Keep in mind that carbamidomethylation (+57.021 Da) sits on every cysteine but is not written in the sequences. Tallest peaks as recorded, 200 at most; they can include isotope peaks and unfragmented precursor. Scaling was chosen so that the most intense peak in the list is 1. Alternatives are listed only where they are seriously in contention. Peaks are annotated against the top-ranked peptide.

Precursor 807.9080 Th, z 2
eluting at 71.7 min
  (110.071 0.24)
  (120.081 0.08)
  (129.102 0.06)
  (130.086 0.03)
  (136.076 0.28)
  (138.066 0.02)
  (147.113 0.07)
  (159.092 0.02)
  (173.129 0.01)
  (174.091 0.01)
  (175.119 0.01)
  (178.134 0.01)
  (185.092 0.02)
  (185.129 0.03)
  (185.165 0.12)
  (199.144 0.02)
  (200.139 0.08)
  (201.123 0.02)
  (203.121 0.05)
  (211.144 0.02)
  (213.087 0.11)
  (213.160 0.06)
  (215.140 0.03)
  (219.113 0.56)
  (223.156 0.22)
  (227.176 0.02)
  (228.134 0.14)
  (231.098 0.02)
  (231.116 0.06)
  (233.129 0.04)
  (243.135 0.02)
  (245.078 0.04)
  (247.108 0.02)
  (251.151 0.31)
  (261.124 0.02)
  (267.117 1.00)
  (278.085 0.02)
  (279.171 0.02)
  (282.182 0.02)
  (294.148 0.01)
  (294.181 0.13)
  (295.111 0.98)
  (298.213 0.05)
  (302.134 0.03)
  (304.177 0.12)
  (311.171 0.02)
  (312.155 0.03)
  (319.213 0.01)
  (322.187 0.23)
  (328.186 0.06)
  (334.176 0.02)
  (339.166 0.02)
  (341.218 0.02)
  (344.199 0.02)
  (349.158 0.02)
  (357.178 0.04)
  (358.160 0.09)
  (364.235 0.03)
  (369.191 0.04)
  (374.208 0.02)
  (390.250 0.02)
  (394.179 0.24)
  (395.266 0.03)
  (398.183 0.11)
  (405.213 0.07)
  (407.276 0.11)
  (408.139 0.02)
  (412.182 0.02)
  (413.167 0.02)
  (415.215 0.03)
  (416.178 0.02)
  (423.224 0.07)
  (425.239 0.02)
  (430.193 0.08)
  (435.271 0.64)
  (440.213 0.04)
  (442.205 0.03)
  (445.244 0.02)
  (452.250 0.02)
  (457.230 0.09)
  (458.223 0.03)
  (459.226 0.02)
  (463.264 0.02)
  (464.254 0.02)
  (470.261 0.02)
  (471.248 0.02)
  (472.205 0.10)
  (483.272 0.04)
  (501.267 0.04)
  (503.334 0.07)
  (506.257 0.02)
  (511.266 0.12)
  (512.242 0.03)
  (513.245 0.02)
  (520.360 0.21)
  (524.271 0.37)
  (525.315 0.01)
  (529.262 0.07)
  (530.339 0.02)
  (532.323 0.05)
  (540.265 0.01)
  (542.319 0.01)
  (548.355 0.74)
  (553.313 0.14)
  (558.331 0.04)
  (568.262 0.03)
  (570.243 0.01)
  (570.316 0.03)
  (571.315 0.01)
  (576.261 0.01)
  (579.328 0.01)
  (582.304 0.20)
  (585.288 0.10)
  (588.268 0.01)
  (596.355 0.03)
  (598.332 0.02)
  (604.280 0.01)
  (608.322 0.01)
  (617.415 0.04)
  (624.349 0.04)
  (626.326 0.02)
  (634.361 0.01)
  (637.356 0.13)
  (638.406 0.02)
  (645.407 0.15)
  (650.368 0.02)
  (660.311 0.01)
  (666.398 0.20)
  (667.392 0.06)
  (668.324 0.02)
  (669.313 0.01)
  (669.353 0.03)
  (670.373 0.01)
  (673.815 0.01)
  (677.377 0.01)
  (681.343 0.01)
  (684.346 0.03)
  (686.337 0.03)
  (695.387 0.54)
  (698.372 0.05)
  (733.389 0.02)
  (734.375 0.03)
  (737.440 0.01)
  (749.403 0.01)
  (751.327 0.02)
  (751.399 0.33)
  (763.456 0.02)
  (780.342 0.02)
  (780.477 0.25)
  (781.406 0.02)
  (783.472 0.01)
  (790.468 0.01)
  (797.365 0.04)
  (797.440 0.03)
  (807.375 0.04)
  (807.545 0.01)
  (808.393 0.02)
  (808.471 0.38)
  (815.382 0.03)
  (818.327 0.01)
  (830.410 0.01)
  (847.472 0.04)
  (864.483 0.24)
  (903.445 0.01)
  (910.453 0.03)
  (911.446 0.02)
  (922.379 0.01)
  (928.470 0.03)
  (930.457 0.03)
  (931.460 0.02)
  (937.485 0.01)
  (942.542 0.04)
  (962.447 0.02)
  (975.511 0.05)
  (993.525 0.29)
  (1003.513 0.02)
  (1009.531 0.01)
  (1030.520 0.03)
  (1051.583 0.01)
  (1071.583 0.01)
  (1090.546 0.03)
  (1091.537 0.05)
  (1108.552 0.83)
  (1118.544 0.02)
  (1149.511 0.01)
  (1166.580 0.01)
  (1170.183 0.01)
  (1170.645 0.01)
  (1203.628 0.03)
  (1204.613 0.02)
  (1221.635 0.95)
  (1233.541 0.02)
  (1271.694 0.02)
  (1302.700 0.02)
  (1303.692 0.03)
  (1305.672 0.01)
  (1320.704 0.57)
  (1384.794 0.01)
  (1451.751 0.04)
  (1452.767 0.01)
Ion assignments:
147.11  y1+ +K
294.18  y2+ +F
423.22  y3+ +E
524.27  y4+ +T
637.36  y5+ +I
751.40  y6+ +N
864.48  y7+ +I
993.53  y8+ +E
1108.55  y9+ +D
1221.64  y10+ +L
1320.70  y11+ +V
1451.75  y12+ +M
295.11  b2+ +YM
394.18  b3+ +V
751.33  b6+ +LDE
1091.54  b9+ +INI
129.10  y1-H2O+
130.09  y1-NH3+
405.21  y3-H2O+
506.26  y4-H2O+
733.39  y6-H2O+
734.38  y6-NH3+
975.51  y8-H2O+
1090.55  y9-H2O+
1203.63  y10-H2O+
1204.61  y10-NH3+
1302.70  y11-H2O+
604.28  b5-H2O+
267.12  a2+
185.17  internal VL-CO
200.14  internal IN-CO
203.12  internal MV-CO
213.09  internal TE-H2O
213.16  internal VL
215.14  internal IT
228.13  internal IN
231.10  internal TE
231.12  internal MV
243.14  internal EI
245.08  internal DE
328.19  internal VLD
339.17  internal EIN-H2O
341.22  internal INI
344.20  internal MVL
357.18  internal EIN
358.16  internal LDE
457.23  internal VLDE
458.22  internal NITE
459.23  internal MVLD
470.26  internal EINI
471.25  internal LDEI
472.21  internal DEIN
120.08  immonium F
136.08  immonium Y
1303.69  y11-H2O+ isotope
Putative IDs:
1) YMVLDEINITEFK (confident)
Mods: none
Calculated monoisotopic mass: 1613.8011 Da
Backbone bonds with an ion: 12 of 12
Measured neutral mass: 1613.801 Da
Termini: one end was not made by the enzyme
Order taken from the database: none

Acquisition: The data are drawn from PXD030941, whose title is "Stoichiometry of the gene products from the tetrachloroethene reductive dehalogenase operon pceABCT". The peptides result from digestion with trypsin. Data acquired on Orbitrap Exploris 480.